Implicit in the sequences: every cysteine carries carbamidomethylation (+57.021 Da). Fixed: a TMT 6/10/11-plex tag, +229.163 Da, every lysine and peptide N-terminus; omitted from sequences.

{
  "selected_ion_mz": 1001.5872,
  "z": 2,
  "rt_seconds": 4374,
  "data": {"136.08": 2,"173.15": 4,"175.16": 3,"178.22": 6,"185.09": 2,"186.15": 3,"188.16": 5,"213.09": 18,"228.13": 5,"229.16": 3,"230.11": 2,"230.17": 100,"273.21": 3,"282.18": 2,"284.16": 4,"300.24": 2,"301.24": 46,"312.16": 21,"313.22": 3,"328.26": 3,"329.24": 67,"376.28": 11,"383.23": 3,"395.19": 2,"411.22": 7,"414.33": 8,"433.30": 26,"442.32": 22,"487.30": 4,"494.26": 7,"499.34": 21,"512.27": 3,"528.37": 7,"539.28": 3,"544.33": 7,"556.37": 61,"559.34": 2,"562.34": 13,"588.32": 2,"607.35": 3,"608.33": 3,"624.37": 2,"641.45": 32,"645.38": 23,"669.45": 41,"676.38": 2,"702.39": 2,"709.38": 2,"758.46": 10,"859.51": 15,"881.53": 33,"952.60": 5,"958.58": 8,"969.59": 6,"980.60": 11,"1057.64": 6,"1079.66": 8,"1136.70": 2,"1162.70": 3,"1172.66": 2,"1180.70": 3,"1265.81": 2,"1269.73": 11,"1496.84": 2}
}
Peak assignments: 185.09 is internal-PD-CO, 213.09 is internal-PD, 228.13 is internal-IGG, 230.17 is intact tag, 301.24 is a(1), 312.16 is internal-PDV, 329.24 is b(1), 376.28 is y(1), 411.22 is internal-PDVV, 414.33 is a(2), 433.30 is y(2), 442.32 is b(2), 499.34 is b(3), 512.27 is internal-PDVVT, 528.37 is a(4), 544.33 is y(3)-H2O, 556.37 is b(4), 562.34 is y(3), 641.45 is a(5), 645.38 is y(4)-CH4SO, 669.45 is b(5), 709.38 is y(4), 758.46 is y(5)-CH4SO, 859.51 is y(6)-CH4SO, 881.53 is b(7), 952.60 is a(8), 958.58 is y(7)-CH4SO, 969.59 is parent-CH4SO^2, 980.60 is b(8), 1057.64 is y(8)-CH4SO, 1079.66 is b(9), 1162.70 is b(10)-H2O, 1172.66 is y(9)-CH4SO, 1180.70 is b(10), 1269.73 is y(10)-CH4SO, 1496.84 is y(13)-CH4SO
Ranking:
* VIGGLPDVVTIM(ox)EGK (prob. 99%)
Mods: oxidation on M12; Formula: C84[13C]8H158N18[15N]2O26S; Calculated monoisotopic mass: 2001.1586 Da; Mass error: +0.6 ppm; Matched intensity: 89%; Cleavages seen: 13 of 14; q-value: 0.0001; Source protein: Myomesin 2 (Myom2, Q14BI5); Position in protein: 1346-1360; Organism: Mus musculus

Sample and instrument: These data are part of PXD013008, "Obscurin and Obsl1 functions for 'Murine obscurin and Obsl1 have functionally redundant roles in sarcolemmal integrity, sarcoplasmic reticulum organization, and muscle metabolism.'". The sample under study is from Mus musculus. The sample: run type: fraction series; material: tibialis anterior muscle. Proteins were digested with trypsin. The spectra come from LTQ Orbitrap Elite, and fragmentation was by HCD.